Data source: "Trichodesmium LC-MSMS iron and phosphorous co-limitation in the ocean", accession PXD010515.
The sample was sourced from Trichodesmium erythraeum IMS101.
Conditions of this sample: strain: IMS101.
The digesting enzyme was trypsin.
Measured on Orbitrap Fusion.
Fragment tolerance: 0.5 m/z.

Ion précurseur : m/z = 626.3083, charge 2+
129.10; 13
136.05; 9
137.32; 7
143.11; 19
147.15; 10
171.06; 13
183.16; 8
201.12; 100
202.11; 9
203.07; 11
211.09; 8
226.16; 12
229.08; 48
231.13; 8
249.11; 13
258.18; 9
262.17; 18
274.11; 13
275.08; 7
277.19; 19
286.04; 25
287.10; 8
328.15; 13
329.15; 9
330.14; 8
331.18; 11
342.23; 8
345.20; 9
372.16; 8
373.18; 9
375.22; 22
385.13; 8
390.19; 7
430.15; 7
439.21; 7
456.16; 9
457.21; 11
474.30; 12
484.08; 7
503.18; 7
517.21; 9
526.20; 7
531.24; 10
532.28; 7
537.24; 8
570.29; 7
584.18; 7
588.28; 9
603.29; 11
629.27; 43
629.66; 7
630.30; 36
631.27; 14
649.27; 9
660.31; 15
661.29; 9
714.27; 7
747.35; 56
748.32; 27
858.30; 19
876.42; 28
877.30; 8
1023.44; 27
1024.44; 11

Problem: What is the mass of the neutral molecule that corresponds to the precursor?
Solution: The value is 1250.602 Da, the product of (m/z − 1.00728) and 2.

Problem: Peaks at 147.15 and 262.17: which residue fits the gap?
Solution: Gap 115.02: aspartate (D), residue mass 115.03.

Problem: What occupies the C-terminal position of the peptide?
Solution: The residue is lysine (K).

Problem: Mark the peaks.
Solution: [(147.15, "y1 +K"), (262.17, "y2 +D"), (375.22, "y3 +L"), (474.30, "y4 +V"), (603.29, "y5 +E"), (660.31, "y6 +G"), (747.35, "y7 +S"), (876.42, "y8 +E"), (1023.44, "y9 +F"), (229.08, "b2 +DL"), (649.27, "b6"), (129.10, "y1-H2O"), (457.21, "y4-NH3"), (503.18, "y9-H2O++"), (211.09, "b2-H2O"), (201.12, "a2"), (748.32, "y7 isotope"), (1024.44, "y9 isotope")]

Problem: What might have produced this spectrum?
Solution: {"DLFESGEVLDK": "very high"}

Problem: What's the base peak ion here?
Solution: The peak at m/z 201.12 comes from a2, that is, the first 2 residues (DL), charge 1+, minus CO.

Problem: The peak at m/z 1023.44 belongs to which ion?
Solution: m/z 1023.44 is assigned as y9, that is, the last 9 residues (FESGEVLDK), charge 1+.

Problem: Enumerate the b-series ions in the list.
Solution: b2 and b6.